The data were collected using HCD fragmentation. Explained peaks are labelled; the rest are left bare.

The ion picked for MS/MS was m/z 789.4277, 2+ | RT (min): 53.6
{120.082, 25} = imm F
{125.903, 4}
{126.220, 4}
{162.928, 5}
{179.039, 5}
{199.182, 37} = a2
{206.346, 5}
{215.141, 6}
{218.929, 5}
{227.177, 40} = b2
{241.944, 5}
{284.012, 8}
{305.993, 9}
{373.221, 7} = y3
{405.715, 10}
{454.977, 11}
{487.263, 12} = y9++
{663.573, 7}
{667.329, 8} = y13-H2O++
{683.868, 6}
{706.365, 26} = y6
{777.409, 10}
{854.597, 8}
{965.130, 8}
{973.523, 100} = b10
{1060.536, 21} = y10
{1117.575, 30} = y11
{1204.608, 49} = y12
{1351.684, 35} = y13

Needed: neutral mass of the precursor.
From (m/z − 1.00728) × 2 we get 1576.841 Da.

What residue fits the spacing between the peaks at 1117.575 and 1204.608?
The gap comes to 87.033. The residue that fits is serine (S), residue mass 87.032.

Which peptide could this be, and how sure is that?
#1 LLFSGSPAVTMTPTR: 99%

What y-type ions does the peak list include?
y3, y6, y9, y10, y11, y12 and y13.

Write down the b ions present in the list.
b2 and b10.

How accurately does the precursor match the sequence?
From the calculated m/z, 789.4214, an error of +7.9 ppm follows.